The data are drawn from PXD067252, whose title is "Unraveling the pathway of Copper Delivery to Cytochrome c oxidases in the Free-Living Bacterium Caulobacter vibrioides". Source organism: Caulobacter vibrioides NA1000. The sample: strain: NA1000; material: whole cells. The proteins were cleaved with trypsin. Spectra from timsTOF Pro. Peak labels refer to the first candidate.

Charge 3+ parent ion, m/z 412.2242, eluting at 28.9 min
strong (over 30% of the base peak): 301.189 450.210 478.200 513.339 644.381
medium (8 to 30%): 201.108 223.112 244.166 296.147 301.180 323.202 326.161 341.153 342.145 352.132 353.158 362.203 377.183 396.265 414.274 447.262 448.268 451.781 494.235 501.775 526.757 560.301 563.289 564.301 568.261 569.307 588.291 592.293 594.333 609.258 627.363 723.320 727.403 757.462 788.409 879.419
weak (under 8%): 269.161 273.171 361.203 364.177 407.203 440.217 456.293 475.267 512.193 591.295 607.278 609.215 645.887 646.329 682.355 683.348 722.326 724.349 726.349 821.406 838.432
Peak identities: y2 (244.166), b6²⁺ (296.147), y3 (301.189), y4 (414.274), a5 (450.210), b5 (478.200), y5 (513.339), y11-H2O²⁺ (560.301), a6 (563.289), y11²⁺ (569.307), b6 (591.295), y6-NH3 (627.363), y6 (644.381), b7 (722.326), y7 (757.462), b8 (821.406)
Rank 1: PGADHIMVIGPK [confident, 99%]
Modified residues: none
Chemical formula: C55H91N15O15S
Calculated mass: 1233.6540 Da
Precursor error: -2.6 ppm
Backbone bonds with an ion: 7 of 11
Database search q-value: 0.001
From protein: Copper(I)-binding protein (CCNA_03617, A0A0H3CFF5)